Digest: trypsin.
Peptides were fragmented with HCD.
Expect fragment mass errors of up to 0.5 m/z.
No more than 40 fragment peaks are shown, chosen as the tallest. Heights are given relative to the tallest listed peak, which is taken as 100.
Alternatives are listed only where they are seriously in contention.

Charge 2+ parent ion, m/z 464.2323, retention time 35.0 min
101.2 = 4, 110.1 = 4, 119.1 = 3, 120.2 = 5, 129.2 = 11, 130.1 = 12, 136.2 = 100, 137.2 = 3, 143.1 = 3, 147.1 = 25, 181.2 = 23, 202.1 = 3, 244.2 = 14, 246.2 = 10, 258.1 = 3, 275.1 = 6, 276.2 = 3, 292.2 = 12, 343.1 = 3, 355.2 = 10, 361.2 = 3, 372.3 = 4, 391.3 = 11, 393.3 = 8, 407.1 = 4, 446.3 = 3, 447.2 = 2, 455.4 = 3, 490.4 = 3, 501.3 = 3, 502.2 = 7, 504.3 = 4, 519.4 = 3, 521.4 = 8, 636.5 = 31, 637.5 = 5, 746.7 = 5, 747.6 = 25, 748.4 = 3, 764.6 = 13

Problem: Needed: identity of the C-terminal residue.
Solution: Lysine, i.e. K.

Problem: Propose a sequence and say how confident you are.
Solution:
#1 YQDQFVK - 0.99

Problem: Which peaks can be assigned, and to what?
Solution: 120.2 [imm(F)]; 129.2 [y(1)-H2O]; 130.1 [y(1)-NH3]; 147.1 [y(1)]; 246.2 [y(2)]; 275.1 [b(2)-NH3]; 292.2 [b(2)]; 393.3 [y(3)]; 407.1 [b(3)]; 455.4 [precursor-H2O++]; 504.3 [y(4)-NH3]; 521.4 [y(4)]; 636.5 [y(5)]; 637.5 [y(5) iso1]; 747.6 [y(6)-NH3]; 748.4 [y(6)-NH3 iso1]; 764.6 [y(6)]

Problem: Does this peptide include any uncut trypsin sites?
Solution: No missed sites.

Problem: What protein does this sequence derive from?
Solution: Dihydrolipoyllysine-residue succinyltransferase component of 2-oxoglutarate dehydrogenase complex (DR_0083, Q9RY67), residues 232 to 238.

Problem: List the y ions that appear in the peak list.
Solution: y1, y2, y3, y4, y5 and y6.